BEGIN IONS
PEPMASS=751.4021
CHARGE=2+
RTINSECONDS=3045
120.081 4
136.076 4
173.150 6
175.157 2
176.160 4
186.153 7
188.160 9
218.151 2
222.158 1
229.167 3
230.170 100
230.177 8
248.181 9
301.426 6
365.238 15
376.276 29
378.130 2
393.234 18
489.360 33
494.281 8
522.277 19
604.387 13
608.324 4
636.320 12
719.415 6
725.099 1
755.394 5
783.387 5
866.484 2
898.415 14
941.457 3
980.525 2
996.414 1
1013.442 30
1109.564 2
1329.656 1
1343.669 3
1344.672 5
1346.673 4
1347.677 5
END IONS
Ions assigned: {"120.08": "immonium F", "136.08": "immonium Y", "230.17": "whole tag", "365.24": "a1", "376.28": "y1", "378.13": "internal-FDD", "393.23": "b1", "489.36": "y2", "494.28": "a2", "522.28": "b2", "604.39": "y3", "608.32": "a3", "636.32": "b3", "719.42": "y4", "755.39": "a4", "783.39": "b4", "866.48": "y5", "898.42": "b5", "980.53": "y6", "996.41": "b6-NH3", "1013.44": "b6", "1109.56": "y7"}
Leading candidate: [+229.1629]-YENFDDIK[+229.1629]
Confidence in the match: almost certain
Mods: a TMT 6/10/11-plex tag on the N-terminus and a TMT 6/10/11-plex tag on K8; Molecular formula: C63[13C]8H106N12[15N]2O21; Calculated mass: 1500.7866 Da; Explained intensity: 81%; Source protein: Phosphatidylinositol 3-kinase catalytic subunit type 3 (Pik3c3, Q6PF93); Protein positions: 405-412; Residues whose order the peaks leave open: none

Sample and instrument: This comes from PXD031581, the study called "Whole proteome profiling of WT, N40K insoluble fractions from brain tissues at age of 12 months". The sample was prepared from Mus musculus. The sample: run type: fraction series; material: hippocampus; time: 12 months of age; extract: RIPA-insoluble fraction (8 M urea, 2% SDS); tmt mix: wild type and N40K transgenic; fraction: 34. enzyme=trypsin. How were the spectra acquired? On Q Exactive HF, using HCD.